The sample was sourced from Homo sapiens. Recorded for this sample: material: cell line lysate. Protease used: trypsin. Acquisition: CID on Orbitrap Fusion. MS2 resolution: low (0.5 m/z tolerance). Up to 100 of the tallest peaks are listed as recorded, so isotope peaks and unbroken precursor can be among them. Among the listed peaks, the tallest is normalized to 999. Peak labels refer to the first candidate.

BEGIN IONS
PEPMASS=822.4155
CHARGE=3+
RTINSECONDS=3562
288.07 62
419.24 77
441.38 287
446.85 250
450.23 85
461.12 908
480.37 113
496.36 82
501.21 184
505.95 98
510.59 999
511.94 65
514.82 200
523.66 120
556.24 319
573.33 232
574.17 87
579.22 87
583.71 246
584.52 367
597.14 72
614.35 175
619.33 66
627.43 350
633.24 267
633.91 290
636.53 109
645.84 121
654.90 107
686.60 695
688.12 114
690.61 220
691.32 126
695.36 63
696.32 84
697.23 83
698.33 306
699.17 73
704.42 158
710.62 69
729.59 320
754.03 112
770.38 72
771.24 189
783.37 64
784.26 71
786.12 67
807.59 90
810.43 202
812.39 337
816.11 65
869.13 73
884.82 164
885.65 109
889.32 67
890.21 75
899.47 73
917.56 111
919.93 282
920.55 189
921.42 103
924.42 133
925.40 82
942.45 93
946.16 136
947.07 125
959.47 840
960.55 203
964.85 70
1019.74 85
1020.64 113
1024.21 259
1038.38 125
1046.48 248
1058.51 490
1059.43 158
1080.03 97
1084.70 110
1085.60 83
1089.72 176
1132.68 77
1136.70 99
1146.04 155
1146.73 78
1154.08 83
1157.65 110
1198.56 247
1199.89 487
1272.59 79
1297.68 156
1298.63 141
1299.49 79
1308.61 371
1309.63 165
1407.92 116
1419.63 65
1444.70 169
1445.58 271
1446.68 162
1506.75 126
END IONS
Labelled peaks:
m/z 959.47: y(8)
m/z 1058.51: y(9)
m/z 1308.61: b(10)
m/z 627.43: y(5)
m/z 812.39: y(7)
m/z 556.24: y(4)
m/z 698.33: y(6)
m/z 919.93: b(15) 2+
m/z 1024.21: b(17) 2+
m/z 1046.48: b(8)
m/z 960.55: y(8) M+1
m/z 501.21: b(3)
m/z 1089.72: b(18) 2+
m/z 614.35: b(4)
m/z 1309.63: b(10) M+1
m/z 704.42: b(11) 2+
m/z 1059.43: y(9) M+1
m/z 1146.04: b(19) 2+
m/z 1506.75: b(12)
m/z 645.84: b(10)-H2O 2+
m/z 480.37: y(8) 2+
m/z 754.03: b(12) 2+
m/z 917.56: b(7) or y(16)-H2O 2+
m/z 1157.65: y(10)
m/z 654.90: b(10) 2+
m/z 942.45: y(8)-NH3
m/z 579.22: y(10) 2+
m/z 1272.59: y(11)
m/z 419.24: y(3)
m/z 899.47: b(7)-H2O
m/z 869.13: y(15) 2+
m/z 699.17: y(6) M+1
m/z 710.62: y(12) 2+
m/z 1419.63: y(12)
m/z 695.36: b(11)-H2O 2+
m/z 288.07: y(2)
Proposed sequence: (+229.16)-AAELDSTEFDVVFNAAHMLR
Conf.: almost certain, 99%
Other contenders: nothing close
PTMs: a TMT 6/10/11-plex tag on the N-terminus
Chemical formula: C106[13C]4H170N27[15N]O34S
Theoretical neutral mass: 2464.2259 Da
Mass error: -0.5 ppm
Protein match: Protein O-mannosyl-transferase TMTC2 (TMTC2, Q8N394)
Protein's organism: Homo sapiens